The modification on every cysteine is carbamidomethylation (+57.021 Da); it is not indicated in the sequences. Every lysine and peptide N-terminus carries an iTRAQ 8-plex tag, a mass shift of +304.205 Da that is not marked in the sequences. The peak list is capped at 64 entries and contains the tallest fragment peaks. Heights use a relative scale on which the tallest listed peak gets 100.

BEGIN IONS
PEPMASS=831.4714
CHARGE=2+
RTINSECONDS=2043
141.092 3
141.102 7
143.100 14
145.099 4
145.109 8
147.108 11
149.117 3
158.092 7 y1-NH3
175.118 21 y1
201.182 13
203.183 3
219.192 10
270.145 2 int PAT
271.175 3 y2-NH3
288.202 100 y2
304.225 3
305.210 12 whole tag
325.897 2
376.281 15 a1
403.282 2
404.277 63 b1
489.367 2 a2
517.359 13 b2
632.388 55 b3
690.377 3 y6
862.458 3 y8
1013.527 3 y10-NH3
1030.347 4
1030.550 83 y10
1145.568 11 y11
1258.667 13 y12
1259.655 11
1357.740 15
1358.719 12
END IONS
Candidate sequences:
#1 VIDPATATSVDLR | secure, 99%
Modifications: only the fixed ones; Calculated monoisotopic mass: 1660.9303 Da; Precursor mass error: -1.2 ppm; Matched intensity: 77%; Bond coverage: 7 of 12; Neutral mass: 1660.928 Da

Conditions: Protease for the digest: trypsin. Source instrument: Q Exactive.